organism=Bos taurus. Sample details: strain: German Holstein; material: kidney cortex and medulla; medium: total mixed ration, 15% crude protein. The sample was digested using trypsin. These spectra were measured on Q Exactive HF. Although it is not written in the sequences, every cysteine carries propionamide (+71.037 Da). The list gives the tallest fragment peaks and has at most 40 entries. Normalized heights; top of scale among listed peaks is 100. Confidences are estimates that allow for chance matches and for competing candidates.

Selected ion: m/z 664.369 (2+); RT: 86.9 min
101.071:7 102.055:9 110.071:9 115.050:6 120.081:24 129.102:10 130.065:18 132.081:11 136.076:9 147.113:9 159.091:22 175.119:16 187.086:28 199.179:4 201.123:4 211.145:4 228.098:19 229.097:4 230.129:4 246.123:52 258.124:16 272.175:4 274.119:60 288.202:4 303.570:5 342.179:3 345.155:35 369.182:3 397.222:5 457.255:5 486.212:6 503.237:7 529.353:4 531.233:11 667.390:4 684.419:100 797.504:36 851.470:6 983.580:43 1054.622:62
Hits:
1. SWAWLPLWLR | 99%
Modified residues: none | Formula: C68H94N16O12 | Theoretical neutral mass: 1326.7237 Da | Cleavages seen: 6 of 9 | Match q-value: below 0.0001 | From protein: Solute carrier family 34 member 3 (SLC34A3, G3MXY5) | Residues: 551-560 | Precursor neutral mass: 1326.723 Da | Order not shown by the fragments: S1-W2, P6-W8
Fragment assignments:
- y1, 175.119
- y2, 288.202
- y5, 684.419
- y6, 797.504
- y7, 983.580
- y8, 1054.622
- b2, 274.119
- b3, 345.155
- b4, 531.233
- y3-NH3, 457.255
- y5-NH3, 667.390
- a2, 246.123
- a4, 503.237
- internal LP, 211.145
- internal WA-CO, 230.129
- internal WA, 258.124
- internal WLP, 397.222
- immonium W, 159.091